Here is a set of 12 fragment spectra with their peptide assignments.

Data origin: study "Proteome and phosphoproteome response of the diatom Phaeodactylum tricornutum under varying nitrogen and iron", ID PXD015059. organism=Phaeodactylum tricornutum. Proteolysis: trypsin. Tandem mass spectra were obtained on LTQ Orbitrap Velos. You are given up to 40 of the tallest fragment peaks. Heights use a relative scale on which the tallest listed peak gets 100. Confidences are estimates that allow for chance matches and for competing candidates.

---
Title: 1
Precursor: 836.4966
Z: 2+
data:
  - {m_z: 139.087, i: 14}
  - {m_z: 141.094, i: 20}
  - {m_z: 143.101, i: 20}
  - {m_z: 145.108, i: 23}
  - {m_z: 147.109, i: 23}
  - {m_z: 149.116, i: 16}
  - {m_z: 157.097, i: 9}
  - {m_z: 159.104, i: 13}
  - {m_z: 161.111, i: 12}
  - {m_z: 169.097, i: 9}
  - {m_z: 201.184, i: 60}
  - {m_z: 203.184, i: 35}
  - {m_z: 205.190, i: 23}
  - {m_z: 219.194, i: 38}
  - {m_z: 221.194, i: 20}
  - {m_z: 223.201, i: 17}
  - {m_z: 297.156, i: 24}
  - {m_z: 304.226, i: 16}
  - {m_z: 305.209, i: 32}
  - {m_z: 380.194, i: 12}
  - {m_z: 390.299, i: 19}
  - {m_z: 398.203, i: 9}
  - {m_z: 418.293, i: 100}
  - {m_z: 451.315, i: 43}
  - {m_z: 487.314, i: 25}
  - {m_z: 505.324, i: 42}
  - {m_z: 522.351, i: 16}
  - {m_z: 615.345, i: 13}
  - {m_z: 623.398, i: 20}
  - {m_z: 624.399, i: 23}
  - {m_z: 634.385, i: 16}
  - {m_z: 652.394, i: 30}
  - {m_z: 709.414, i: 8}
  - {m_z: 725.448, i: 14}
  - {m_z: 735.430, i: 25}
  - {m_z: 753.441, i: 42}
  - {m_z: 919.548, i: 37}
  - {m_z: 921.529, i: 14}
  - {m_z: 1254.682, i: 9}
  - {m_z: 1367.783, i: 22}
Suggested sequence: [+304.2054]-LSFTPAQTAK[+304.2054] (99%)
Matched intensity: 57% | Cleavages seen: 8 of 9 | Stretches of unproven order: P5-A6
Ions assigned: 169.097 PA internal, 297.156 PAQ internal, 305.209 tag ion, 390.299 a1, 398.203 TPAQ internal, 418.293 b1, 451.315 y1, 487.314 b2-H2O, 505.324 b2, 522.351 y2, 623.398 y3, 624.399 a3, 634.385 b3-H2O, 652.394 b3, 725.448 a4, 735.430 b4-H2O, 753.441 b4, 919.548 y6, 921.529 b6, 1254.682 y9

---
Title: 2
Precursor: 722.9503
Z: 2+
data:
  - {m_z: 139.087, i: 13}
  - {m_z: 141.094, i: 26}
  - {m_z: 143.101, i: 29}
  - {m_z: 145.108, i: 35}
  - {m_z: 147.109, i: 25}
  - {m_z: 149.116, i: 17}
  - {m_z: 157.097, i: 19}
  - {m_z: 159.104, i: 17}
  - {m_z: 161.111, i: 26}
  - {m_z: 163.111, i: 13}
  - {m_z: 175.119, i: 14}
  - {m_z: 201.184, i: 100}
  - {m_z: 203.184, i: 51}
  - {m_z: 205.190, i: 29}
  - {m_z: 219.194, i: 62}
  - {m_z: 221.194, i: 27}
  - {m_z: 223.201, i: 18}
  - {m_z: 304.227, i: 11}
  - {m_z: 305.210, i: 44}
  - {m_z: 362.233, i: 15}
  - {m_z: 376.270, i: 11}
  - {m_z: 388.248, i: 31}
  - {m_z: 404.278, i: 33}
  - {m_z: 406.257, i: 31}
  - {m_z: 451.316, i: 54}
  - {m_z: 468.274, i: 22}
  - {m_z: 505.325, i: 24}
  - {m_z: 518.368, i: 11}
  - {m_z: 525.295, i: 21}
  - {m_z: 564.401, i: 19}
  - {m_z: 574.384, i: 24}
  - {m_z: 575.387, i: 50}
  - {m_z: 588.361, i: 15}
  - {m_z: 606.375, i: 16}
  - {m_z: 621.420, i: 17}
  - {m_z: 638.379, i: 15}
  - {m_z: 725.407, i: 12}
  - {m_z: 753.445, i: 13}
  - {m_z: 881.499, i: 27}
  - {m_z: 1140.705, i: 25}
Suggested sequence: [+304.2054]-YGLSVGLK[+304.2054] (99%)
Matched intensity: 22% | Cleavages seen: 7 of 7 | Stretches of unproven order: none
Ions assigned: 305.210 tag ion, 451.316 y1, 468.274 b1, 525.295 b2, 564.401 y2, 621.420 y3, 638.379 b3, 725.407 b4, 881.499 b6

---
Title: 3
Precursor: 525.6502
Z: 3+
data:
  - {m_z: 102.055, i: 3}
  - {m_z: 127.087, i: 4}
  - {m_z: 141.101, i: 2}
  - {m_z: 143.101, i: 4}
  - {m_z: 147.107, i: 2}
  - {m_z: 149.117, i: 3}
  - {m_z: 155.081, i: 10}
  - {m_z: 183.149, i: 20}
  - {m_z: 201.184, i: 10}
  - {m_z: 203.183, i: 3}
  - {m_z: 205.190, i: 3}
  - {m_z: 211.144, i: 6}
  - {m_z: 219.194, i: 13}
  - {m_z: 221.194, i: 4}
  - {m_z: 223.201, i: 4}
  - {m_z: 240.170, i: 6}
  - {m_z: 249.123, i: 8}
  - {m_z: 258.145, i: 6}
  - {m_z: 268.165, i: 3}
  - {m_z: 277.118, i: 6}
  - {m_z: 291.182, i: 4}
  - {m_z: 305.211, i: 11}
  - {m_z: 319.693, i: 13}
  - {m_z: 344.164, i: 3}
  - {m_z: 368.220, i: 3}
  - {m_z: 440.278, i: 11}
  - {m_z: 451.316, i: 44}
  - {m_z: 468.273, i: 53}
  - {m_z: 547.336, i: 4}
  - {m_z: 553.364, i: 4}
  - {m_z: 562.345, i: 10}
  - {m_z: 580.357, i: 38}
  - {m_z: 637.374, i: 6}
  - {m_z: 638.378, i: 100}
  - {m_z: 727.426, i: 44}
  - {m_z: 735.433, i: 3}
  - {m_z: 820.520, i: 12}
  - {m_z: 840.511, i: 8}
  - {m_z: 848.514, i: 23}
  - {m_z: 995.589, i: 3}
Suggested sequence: [+304.2054]-YIGPIFEK[+304.2054] (99%)
Matched intensity: 82% | Cleavages seen: 6 of 7 | Stretches of unproven order: I2-G3
Ions assigned: 102.055 immonium E, 127.087 GP-CO internal, 155.081 GP internal, 183.149 PI-CO internal, 211.144 PI internal, 249.123 FE-CO internal, 268.165 IGP internal, 277.118 FE internal, 305.211 tag ion, 440.278 a1, 451.316 y1, 468.273 b1, 553.364 a2, 562.345 y2-H2O, 580.357 y2, 638.378 b3, 727.426 y3, 735.433 b4, 820.520 a5, 840.511 y4, 848.514 b5, 995.589 b6

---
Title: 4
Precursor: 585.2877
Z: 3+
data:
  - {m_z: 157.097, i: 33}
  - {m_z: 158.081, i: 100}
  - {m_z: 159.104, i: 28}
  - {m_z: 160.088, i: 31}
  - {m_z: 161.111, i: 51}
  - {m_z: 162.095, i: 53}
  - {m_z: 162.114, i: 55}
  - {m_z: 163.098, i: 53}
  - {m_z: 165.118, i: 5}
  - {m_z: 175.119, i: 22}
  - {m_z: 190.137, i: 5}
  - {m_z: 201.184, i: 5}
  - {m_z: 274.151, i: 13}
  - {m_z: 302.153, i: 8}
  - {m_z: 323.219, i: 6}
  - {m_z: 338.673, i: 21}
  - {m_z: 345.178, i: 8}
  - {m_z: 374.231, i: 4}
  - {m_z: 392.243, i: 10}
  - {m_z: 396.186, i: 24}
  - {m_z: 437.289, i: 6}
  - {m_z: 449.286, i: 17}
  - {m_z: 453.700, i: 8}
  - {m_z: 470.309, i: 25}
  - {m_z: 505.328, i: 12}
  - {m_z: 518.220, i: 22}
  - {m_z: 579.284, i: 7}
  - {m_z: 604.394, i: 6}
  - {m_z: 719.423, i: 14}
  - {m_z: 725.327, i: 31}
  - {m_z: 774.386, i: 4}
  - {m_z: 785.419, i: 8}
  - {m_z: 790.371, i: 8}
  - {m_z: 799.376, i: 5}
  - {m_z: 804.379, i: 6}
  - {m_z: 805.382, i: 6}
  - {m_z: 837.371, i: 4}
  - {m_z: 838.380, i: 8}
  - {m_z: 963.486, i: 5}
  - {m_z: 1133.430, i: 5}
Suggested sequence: [+304.2054]-SLVDEDDETRDR (99%)
Matched intensity: 24% | Cleavages seen: 9 of 11 | Stretches of unproven order: T9-D11
Ions assigned: 175.119 y1, 274.151 y4++, 338.673 y5++, 392.243 b1, 396.186 y6++, 453.700 y7++, 505.328 b2, 518.220 y8++, 579.284 parent-H2O+++, 604.394 b3, 719.423 b4, 790.371 b11++, 963.486 b6, 1133.430 y9-NH3

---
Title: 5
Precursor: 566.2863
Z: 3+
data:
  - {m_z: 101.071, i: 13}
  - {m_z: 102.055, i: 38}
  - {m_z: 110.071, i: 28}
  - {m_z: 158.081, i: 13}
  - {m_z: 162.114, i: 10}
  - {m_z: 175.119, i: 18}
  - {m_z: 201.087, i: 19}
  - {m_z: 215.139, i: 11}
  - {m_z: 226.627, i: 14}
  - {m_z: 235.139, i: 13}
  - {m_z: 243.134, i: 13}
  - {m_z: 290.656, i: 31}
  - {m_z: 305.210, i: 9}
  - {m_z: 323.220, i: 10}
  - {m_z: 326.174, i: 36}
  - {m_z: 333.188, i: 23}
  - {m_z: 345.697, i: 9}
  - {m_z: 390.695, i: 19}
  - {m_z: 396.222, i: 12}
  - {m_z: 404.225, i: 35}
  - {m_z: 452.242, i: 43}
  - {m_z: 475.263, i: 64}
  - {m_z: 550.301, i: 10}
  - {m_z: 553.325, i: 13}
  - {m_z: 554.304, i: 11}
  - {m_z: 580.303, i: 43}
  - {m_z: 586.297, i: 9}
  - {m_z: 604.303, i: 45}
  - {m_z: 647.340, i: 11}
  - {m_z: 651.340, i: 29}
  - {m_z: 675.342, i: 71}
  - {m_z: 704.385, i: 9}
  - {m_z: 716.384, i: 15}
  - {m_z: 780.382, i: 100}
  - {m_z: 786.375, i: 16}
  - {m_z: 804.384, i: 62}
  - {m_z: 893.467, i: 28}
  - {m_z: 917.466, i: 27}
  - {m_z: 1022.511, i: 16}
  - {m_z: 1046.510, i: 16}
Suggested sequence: [+304.2054]-M[+15.9949]QAEIEAEAAASR (99%)
Matched intensity: 76% | Cleavages seen: 11 of 12 | Stretches of unproven order: A11-S12
Ions assigned: 101.071 immonium Q, 102.055 immonium E, 175.119 y1, 201.087 AE internal, 215.139 EI-CO internal, 243.134 EI internal, 305.210 tag ion, 333.188 y3, 404.225 y4, 452.242 b1, 475.263 y5, 580.303 b2, 586.297 y6-H2O, 604.303 y6, 651.340 b3, 675.342 y7, 716.384 b4-CH4SO, 780.382 b4, 786.375 y8-H2O, 804.384 y8, 893.467 b5, 917.466 y9, 1022.511 b6, 1046.510 y10

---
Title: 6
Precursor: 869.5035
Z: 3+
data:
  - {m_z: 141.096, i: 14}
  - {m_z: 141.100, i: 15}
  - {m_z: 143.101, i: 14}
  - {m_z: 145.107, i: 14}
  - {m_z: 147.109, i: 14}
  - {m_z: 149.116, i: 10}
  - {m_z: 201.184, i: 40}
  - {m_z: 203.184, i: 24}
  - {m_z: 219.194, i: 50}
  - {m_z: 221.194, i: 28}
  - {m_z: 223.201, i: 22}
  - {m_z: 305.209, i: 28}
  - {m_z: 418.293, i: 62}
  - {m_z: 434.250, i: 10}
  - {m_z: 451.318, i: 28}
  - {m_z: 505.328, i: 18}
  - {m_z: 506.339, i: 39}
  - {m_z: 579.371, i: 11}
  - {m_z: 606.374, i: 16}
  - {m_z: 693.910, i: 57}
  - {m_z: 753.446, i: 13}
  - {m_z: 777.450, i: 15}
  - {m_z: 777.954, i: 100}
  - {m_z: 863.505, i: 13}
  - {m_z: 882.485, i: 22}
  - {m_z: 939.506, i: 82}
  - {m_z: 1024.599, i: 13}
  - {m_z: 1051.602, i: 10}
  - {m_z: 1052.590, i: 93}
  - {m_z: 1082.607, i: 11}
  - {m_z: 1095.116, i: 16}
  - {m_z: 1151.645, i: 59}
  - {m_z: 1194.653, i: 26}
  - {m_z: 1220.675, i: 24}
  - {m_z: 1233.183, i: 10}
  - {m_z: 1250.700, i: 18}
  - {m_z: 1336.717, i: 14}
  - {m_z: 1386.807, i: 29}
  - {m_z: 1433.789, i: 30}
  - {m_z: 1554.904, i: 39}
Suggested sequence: [+304.2054]-LSTFEGIPAPYDK[+304.2054]QK[+304.2054] (99%)
Matched intensity: 62% | Cleavages seen: 11 of 14 | Stretches of unproven order: P8-A9, P10-D12
Ions assigned: 305.209 tag ion, 418.293 b1, 451.318 y1, 505.328 b2, 506.339 y3++, 579.371 y2, 606.374 b3, 693.910 y6++, 753.446 b4, 777.954 y8++, 863.505 parent-H2O+++, 882.485 b5, 939.506 b6, 1024.599 a7, 1051.602 y13++, 1052.590 b7, 1095.116 y14++, 1220.675 b9, 1386.807 y6, 1554.904 y8

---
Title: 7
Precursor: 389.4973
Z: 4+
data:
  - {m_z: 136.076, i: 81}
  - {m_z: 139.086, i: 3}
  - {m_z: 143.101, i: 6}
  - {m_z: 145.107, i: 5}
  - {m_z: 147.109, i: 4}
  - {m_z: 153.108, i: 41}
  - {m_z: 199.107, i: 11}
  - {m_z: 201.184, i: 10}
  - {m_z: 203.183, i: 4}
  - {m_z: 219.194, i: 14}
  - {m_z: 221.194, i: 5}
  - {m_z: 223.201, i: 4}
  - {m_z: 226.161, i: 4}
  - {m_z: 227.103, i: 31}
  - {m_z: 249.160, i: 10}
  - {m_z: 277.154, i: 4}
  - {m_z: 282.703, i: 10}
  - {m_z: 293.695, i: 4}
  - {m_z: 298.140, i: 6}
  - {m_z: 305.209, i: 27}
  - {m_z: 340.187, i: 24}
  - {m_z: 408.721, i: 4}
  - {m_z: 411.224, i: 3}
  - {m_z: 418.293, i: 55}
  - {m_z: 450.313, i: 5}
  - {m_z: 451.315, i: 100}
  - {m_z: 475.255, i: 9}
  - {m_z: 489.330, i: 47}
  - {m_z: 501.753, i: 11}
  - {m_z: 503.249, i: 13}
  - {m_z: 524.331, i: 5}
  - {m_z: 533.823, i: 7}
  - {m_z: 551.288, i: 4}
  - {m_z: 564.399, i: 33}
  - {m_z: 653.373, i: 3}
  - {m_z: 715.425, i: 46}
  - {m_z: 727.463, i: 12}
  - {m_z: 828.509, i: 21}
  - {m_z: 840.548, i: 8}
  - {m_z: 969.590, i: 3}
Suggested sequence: [+304.2054]-IAPELYLK[+304.2054] (99%)
Matched intensity: 80% | Cleavages seen: 7 of 7 | Stretches of unproven order: none
Ions assigned: 136.076 immonium Y, 199.107 PE-CO internal, 226.161 y1++, 227.103 PE internal, 249.160 LY-CO internal, 277.154 LY internal, 282.703 y2++, 298.140 APE internal, 305.209 tag ion, 340.187 PEL internal, 411.224 APEL internal, 418.293 b1, 451.315 y1, 489.330 b2, 503.249 PELY internal, 533.823 y6++, 564.399 y2, 715.425 b4, 727.463 y3, 828.509 b5, 840.548 y4, 969.590 y5

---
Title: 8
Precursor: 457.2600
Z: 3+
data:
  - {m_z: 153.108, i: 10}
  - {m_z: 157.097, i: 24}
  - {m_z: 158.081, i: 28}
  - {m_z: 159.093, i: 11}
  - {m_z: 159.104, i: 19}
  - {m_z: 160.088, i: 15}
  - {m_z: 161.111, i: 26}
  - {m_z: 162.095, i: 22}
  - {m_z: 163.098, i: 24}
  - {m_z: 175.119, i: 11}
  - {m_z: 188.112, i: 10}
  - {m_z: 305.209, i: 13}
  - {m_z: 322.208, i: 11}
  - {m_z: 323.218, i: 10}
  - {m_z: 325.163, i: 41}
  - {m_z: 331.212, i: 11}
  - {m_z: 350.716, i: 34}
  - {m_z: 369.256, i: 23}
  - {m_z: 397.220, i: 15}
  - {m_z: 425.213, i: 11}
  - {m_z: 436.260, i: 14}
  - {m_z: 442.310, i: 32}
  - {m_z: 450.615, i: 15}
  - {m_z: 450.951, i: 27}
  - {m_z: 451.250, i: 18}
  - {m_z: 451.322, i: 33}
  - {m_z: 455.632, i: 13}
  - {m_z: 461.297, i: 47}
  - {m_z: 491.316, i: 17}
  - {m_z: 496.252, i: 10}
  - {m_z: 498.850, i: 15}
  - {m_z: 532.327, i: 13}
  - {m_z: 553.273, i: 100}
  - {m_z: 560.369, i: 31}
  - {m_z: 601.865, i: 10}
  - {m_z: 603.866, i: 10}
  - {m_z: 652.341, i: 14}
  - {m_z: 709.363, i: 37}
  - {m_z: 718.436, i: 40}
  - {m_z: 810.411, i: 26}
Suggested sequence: [+304.2054]-GVVTGVGAYSR (99%)
Matched intensity: 31% | Cleavages seen: 7 of 10 | Stretches of unproven order: G1-V3, Y9-S10
Ions assigned: 175.119 y1, 425.213 y3, 496.252 y4, 553.273 y5, 560.369 b3, 652.341 y6, 709.363 y7, 718.436 b5, 810.411 y8

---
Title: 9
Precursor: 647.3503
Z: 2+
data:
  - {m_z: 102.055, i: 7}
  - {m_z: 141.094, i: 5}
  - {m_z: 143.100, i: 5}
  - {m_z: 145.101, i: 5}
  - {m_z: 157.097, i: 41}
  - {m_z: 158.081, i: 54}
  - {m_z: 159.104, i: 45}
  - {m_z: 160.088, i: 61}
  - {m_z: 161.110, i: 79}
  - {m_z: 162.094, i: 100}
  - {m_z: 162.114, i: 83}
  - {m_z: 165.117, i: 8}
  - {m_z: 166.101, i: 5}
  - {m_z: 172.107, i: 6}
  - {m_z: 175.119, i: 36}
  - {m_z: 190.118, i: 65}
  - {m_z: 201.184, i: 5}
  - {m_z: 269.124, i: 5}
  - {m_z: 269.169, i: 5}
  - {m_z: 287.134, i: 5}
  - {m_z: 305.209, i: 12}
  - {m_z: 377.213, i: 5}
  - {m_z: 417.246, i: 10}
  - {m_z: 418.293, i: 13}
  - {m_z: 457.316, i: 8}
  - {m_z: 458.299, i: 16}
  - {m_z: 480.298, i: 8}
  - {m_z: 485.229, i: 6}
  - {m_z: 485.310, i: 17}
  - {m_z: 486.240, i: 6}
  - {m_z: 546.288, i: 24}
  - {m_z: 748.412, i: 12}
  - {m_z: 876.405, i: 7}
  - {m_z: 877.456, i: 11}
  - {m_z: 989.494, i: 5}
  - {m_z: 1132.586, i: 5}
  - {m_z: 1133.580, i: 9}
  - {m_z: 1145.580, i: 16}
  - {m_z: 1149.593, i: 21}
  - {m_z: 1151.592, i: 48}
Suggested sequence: [+304.2054]-LSQDEIER (90%)
Matched intensity: 14% | Cleavages seen: 4 of 7 | Stretches of unproven order: S2-D4, I6-E7
Ions assigned: 102.055 immonium E, 175.119 y1, 287.134 y2-NH3, 417.246 y3, 418.293 b1, 546.288 y4, 748.412 b4, 876.405 y7, 877.456 b5

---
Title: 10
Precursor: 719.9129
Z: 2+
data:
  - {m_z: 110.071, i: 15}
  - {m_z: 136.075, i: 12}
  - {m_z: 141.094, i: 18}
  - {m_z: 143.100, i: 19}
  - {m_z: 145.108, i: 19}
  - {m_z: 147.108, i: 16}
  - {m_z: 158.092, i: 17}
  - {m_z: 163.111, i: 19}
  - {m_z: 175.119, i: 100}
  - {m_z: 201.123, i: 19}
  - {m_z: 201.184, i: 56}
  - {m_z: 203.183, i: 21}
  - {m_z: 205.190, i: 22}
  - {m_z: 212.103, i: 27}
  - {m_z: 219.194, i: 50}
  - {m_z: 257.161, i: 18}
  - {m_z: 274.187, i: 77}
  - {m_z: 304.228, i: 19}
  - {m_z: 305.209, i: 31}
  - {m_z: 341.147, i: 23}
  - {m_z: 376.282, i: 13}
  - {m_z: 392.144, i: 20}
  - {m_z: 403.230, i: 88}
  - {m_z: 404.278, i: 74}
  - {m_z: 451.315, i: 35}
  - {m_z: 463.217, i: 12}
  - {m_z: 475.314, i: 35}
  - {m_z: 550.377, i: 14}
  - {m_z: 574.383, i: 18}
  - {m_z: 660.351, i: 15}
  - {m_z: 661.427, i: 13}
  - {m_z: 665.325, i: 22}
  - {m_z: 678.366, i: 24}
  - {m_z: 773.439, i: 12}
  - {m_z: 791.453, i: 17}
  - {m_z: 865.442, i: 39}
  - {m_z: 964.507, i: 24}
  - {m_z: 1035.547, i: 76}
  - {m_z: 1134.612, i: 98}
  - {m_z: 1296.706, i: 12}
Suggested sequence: [+304.2054]-VAVSIFDEVR (99%)
Matched intensity: 52% | Cleavages seen: 7 of 9 | Stretches of unproven order: S4-I5, F6-D7
Ions assigned: 158.092 y1-NH3, 175.119 y1, 201.123 SI internal, 257.161 y2-NH3, 274.187 y2, 376.282 a1, 392.144 FDE internal, 403.230 y3, 404.278 b1, 463.217 SIFD internal, 475.314 b2, 574.383 b3, 665.325 y5, 865.442 y7, 964.507 y8, 1035.547 y9

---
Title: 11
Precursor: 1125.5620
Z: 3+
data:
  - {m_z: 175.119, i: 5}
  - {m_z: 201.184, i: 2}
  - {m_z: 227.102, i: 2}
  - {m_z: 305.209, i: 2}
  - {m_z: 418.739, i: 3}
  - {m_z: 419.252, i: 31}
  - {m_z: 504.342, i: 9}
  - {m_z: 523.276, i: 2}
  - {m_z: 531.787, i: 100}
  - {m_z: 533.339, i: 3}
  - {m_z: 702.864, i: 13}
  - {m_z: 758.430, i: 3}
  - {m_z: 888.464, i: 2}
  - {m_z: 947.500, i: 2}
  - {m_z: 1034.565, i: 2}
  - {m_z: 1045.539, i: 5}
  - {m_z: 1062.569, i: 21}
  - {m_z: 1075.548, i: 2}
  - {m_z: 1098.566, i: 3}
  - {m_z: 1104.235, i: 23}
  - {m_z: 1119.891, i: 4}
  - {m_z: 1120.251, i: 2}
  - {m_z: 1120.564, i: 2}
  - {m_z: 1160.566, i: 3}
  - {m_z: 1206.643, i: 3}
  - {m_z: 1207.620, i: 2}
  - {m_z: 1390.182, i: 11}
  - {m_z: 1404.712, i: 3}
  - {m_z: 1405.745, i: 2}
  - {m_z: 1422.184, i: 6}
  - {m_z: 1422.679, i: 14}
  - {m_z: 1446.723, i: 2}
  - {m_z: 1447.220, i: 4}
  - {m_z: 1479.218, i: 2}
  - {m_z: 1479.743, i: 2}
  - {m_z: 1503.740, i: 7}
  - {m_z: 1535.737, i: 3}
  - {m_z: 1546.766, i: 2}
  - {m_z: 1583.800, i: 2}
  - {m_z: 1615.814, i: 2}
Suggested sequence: [+304.2054]-NIPEFETAM[+15.9949]EFILDQVDPEVAATYRR (90%)
Matched intensity: 87% | Cleavages seen: 10 of 25 | Stretches of unproven order: P3-E4, F5-E6, M9-D14, Q15-D17, P18-E19, V20-R25
Ions assigned: 175.119 y1, 227.102 PE internal, 418.739 y7++, 419.252 b1, 504.342 a2, 523.276 y9-NH3++, 531.787 y9++, 702.864 y12++, 758.430 b4, 888.464 b5-NH3, 947.500 y8-H2O, 1034.565 b6, 1045.539 y9-NH3, 1062.569 y9, 1104.235 parent-CH4SO+++, 1119.891 parent-NH3+++, 1120.564 y19++, 1160.566 y10-NH3, 1206.643 b8, 1390.182 y24-CH4SO++, 1404.712 y12, 1422.184 y24++, 1422.679 y24++ iso1, 1615.814 y14-NH3

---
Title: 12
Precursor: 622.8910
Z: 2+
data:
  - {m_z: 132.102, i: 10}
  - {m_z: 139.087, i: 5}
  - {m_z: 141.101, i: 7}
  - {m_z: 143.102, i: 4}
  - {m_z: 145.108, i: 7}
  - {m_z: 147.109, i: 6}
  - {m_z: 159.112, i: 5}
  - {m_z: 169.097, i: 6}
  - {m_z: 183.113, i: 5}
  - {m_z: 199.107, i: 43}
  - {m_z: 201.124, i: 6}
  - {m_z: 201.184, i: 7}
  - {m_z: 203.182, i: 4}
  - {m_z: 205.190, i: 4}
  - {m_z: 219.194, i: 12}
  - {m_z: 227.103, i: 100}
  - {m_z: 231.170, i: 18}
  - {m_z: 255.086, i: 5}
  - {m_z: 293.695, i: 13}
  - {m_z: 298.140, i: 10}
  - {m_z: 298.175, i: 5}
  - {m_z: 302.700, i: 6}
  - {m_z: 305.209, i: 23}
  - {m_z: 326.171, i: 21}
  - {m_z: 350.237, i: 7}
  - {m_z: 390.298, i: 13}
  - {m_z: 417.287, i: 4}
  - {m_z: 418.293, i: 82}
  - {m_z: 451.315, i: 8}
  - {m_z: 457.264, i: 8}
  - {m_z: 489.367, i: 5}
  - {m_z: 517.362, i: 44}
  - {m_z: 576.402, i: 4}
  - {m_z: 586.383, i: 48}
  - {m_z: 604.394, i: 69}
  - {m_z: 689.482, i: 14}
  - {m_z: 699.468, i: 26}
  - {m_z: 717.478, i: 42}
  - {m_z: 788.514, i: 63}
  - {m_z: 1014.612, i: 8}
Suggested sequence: [+304.2054]-IVSLAPEVL (99%)
Matched intensity: 87% | Cleavages seen: 7 of 8 | Stretches of unproven order: P6-E7
Ions assigned: 132.102 y1, 141.101 AP-CO internal, 169.097 AP internal, 183.113 SL-H2O internal, 199.107 PE-CO internal, 201.124 SL internal, 227.103 PE internal, 231.170 y2, 298.140 APE internal, 305.209 tag ion, 326.171 PEV internal, 390.298 a1, 418.293 b1, 457.264 y4, 489.367 a2, 517.362 b2, 576.402 a3, 586.383 b3-H2O, 604.394 b3, 689.482 a4, 699.468 b4-H2O, 717.478 b4, 788.514 b5, 1014.612 b7